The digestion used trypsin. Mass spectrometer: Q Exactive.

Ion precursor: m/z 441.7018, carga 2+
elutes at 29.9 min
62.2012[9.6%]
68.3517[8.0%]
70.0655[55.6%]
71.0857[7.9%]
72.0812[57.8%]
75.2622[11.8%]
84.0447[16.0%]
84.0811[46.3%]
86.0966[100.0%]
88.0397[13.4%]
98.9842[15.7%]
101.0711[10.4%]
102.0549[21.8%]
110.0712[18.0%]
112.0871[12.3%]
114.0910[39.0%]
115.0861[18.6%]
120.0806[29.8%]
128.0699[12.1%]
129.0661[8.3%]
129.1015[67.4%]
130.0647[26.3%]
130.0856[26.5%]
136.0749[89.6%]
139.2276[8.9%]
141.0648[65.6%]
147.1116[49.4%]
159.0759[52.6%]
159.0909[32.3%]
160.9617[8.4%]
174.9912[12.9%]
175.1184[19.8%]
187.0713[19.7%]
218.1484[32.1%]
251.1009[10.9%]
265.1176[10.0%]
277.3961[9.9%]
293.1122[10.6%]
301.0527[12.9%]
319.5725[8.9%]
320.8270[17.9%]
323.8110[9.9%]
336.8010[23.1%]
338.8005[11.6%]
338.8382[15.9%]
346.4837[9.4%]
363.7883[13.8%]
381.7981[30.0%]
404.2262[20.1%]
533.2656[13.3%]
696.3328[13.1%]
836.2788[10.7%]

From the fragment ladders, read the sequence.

Since the precursor at m/z 441.7018 has charge 2+, its neutral mass is 881.389 Da.

Series: y; read from: C-terminus; start: water plus a proton (19.018):
y1 147.1116: +128.0938 = K
y2 218.1484: +71.0368 = A
y3 404.2262: +186.0778 = W
y4 533.2656: +129.0394 = E
y5 696.3328: +163.0672 = Y
How far from the last y ion to MH+? 186.06 = possibly W, or A + D, or E + G (order not shown)

From these steps alone: [186.06 Da]YEWAK.

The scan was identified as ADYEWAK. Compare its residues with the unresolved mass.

186.06 = AD (calculated 186.064)
Calculated mass 881.392 Da; observed 881.389 Da.

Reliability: 99%
Peak annotations:
147.1116,y1
218.1484,y2
404.2262,y3
533.2656,y4
696.3328,y5
187.0713,b2
129.1015,y1-H2O
130.0856,y1-NH3
159.0759,a2
84.0447,E-H2O immonium
84.0811,K-NH3 immonium
88.0397,D immonium
102.0549,E immonium
136.0749,Y immonium
159.0909,W immonium